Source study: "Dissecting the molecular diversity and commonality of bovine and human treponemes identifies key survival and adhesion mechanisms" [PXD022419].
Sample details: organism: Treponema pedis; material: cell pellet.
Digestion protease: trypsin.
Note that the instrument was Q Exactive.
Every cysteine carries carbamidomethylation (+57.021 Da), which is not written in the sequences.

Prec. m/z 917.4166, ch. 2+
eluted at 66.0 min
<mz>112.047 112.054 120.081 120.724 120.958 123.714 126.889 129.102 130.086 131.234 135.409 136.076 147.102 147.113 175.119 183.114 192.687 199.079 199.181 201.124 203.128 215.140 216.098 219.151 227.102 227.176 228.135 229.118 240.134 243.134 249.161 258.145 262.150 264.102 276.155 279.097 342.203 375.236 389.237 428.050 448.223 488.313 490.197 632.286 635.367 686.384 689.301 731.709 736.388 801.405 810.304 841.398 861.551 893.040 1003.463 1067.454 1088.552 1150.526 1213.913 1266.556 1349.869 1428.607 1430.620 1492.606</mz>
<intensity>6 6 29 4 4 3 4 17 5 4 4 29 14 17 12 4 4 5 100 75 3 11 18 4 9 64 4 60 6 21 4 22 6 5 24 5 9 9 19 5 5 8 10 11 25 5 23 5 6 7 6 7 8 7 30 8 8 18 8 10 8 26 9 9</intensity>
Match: DIIYDFSDDDM(+15.99)ILSR
Assignment confidence: confident
Other candidates: none in contention
Modifications: oxidation on M11 | Calculated monoisotopic mass: 1832.8138 Da | Backbone bonds with an ion: 8 of 14 | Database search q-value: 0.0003 | From protein: Aminopeptidase (TPE_0456, S5ZK53) | Precursor neutral mass: 1832.819 Da
Matched peaks:
- 120.081: Imm-F
- 136.076: Imm-Y
- 175.119: y1
- 201.124: a2
- 229.118: b2
- 262.150: y2
- 342.203: b3
- 375.236: y3
- 488.313: y4
- 635.367: y5
- 686.384: y6-CH4SO
- 801.405: y7-CH4SO
- 1003.463: y9-CH4SO
- 1067.454: y9
- 1492.606: y12